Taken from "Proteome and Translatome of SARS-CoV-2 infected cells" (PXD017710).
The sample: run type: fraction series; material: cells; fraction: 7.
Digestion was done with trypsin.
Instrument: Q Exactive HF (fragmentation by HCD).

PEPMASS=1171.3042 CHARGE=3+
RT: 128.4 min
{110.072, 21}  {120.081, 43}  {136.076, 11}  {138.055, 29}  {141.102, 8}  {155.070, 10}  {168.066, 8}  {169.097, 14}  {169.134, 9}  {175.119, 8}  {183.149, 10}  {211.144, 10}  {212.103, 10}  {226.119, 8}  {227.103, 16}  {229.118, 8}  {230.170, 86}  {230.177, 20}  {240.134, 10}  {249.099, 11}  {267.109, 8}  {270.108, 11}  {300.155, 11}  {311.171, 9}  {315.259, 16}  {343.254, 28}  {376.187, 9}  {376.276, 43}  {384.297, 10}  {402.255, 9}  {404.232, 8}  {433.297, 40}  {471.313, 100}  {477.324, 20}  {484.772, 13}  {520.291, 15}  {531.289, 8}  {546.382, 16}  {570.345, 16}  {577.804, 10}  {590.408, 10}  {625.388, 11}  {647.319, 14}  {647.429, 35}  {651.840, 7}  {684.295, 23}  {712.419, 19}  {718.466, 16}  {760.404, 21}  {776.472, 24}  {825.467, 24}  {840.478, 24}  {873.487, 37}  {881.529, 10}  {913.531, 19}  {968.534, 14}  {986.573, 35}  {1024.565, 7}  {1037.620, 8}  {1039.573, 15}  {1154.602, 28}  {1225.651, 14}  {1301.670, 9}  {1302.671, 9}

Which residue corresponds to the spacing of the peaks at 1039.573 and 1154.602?
The gap amounts to 115.029; the matching residue is aspartate (D) at residue mass 115.027.

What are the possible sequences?
[+229.1629]-IQPGSQQADFLDALIVSMDVIQHETIGK[+229.1629], near certain

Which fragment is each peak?
110.072 -> imm H, 120.081 -> imm F, 226.119 -> internal QP, 229.118 -> internal LD, 230.170 -> whole tag, 249.099 -> internal HE-H2O, 267.109 -> internal HE, 300.155 -> internal LDA, 315.259 -> a1, 343.254 -> b1, 376.187 -> internal DFL, 376.276 -> y1, 433.297 -> y2, 471.313 -> b2, 546.382 -> y3, 625.388 -> b4, 647.429 -> y4, 712.419 -> b5, 776.472 -> y5, 840.478 -> b6, 913.531 -> y6, 968.534 -> b7, 1024.565 -> y7-NH3, 1039.573 -> b8, 1154.602 -> b9, 1301.670 -> b10, 1302.671 -> b10 13C

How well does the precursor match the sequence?
Calculated m/z: 1171.3005; error: +3.1 ppm.